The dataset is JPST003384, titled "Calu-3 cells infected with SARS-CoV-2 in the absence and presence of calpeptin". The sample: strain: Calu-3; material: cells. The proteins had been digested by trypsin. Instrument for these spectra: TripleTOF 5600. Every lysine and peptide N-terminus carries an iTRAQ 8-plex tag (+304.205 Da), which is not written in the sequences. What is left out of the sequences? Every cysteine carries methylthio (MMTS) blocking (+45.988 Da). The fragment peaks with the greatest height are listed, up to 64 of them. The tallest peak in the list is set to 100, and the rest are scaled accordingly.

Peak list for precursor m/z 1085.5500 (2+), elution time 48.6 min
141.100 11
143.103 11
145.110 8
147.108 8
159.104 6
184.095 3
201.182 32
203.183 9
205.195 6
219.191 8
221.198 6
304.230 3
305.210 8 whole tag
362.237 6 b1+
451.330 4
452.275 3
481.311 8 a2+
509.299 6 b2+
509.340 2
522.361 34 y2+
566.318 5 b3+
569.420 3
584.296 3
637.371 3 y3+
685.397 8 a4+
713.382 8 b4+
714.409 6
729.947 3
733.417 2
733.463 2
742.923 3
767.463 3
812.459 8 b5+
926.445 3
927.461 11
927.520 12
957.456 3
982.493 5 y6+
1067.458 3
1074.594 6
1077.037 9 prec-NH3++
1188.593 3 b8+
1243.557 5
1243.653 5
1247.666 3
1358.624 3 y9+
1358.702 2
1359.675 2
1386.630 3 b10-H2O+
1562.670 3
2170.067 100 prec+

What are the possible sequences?
GFGFVDFNSEEDAK 0.99